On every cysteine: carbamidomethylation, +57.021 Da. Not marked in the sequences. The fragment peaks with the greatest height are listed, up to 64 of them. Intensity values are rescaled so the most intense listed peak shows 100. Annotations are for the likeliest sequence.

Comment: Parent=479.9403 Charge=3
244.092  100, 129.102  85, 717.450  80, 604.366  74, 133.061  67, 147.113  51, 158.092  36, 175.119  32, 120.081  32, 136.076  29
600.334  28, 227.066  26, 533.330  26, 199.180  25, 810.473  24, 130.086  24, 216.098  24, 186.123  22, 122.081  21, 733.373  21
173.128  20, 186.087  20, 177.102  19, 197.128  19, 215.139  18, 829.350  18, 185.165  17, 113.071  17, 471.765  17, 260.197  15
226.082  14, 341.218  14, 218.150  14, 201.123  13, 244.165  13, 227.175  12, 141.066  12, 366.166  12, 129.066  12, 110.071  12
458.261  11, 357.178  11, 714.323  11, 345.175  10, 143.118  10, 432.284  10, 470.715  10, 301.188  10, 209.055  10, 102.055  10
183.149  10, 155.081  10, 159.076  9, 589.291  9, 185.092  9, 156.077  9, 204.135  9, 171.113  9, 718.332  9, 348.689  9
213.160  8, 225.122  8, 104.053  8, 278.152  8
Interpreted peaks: 147.113: y1 +K; 218.150: y2 +A; 600.334: y6; 810.473: y8 +PL; 186.087: b2 +NA; 129.102: y1-H2O; 130.086: y1-NH3; 201.123: y2-NH3; 226.082: b3-NH3; 158.092: a2; 102.055: imm(E)
Leading candidate: NAGTVGKPLPGVEAK
Confidence: 90%
PTMs: none; Elemental formula: C63H108N18O20; Monoisotopic mass: 1436.7987 Da; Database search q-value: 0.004; Taxon: Arabidopsis thaliana; Neutral mass: 1436.799 Da

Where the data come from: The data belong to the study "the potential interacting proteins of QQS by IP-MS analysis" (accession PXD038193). Sample organism: Arabidopsis thaliana. Anthers at flower stages 12-15 were collected; proteins were immunoprecipitated via the FLAG or GFP tag and analysed by LC-MS/MS on an LTQ instrument. Conditions of this sample: material: anthers; time: flower stage 12-15; genotype: QQS overexpression (35S:QQS-GFP); extract: anti-GFP immunoprecipitation. Cleaved with trypsin. Instrument: LTQ (fragmentation by HCD).